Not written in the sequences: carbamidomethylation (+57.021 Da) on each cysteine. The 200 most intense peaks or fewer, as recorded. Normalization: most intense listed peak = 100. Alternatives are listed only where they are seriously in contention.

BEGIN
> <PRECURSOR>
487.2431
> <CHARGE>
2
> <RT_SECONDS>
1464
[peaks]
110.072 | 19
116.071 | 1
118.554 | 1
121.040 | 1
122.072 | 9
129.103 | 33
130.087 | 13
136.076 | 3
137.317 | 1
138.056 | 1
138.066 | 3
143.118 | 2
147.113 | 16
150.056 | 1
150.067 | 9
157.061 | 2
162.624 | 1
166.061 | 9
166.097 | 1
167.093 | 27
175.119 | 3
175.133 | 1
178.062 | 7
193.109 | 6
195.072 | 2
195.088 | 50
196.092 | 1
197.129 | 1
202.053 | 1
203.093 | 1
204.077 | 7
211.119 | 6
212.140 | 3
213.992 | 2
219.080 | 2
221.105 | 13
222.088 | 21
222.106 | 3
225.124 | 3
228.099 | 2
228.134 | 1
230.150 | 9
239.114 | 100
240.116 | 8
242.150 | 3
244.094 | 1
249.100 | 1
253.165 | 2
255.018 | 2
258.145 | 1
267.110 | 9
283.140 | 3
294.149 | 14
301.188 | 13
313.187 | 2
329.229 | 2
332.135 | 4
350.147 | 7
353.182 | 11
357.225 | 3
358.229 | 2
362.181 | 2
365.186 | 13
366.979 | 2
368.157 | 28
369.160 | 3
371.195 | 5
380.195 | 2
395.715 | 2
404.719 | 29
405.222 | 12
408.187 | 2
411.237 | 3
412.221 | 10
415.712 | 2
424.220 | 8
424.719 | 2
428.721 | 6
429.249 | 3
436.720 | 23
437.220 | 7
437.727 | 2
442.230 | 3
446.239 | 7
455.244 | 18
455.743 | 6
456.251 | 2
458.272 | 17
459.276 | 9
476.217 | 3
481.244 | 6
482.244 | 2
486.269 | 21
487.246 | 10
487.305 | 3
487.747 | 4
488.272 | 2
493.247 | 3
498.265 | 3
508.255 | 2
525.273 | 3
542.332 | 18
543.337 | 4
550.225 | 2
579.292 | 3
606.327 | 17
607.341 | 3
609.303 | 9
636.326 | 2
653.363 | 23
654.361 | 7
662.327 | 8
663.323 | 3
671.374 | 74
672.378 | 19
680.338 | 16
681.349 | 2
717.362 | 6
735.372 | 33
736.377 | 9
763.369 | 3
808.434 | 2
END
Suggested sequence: THELQAM[+15.9949]K
Confidence in the match: almost certain, 99%
Chemical formula: C40H68N12O14S; Theoretical neutral mass: 972.4699 Da; Error: +1.8 ppm; Protein: 26S proteasome regulatory subunit 6A (PSMC3, P17980); Neutral mass: 972.472 Da; Residues the ladder does not order: none
Fragment ions: {"239.114": "b2", "671.374": "y6-CH4SO", "129.103": "y1-H2O", "735.372": "y6", "404.719": "y7-CH4SO(2+)", "368.157": "b3", "436.720": "y7(2+)", "110.072": "immonium H", "672.378": "y6-CH4SO+i", "542.332": "y5-CH4SO", "455.244": "precursor-CH4SO(2+)", "606.327": "y5", "147.113": "y1", "680.338": "b6", "294.149": "y2", "301.188": "y3-CH4SO", "130.087": "y1-NH3", "365.186": "y3", "221.105": "b2-H2O", "405.222": "y7-CH4SO(2+)+i", "353.182": "int ELQ-H2O", "487.246": "precursor(2+)", "736.377": "y6+i", "230.150": "y2-CH4SO", "609.303": "b5", "662.327": "b6-H2O", "240.116": "b2+i", "437.220": "y7(2+)+i", "350.147": "b3-H2O", "455.743": "precursor-CH4SO(2+)+i", "211.119": "a2", "481.244": "b4", "717.362": "y6-H2O", "371.195": "int ELQ", "487.747": "precursor(2+)+i", "543.337": "y5-CH4SO+i", "493.247": "y4", "429.249": "y4-CH4SO", "442.230": "int ELQA", "476.217": "y4-NH3", "369.160": "b3+i", "222.106": "b2-H2O+i", "508.255": "int HELQ", "482.244": "b4+i", "313.187": "int LQA", "808.434": "y7-CH4SO", "362.181": "int HEL-H2O", "380.195": "int HEL"}

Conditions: Organism(s): Homo sapiens. Ions fragmented via HCD.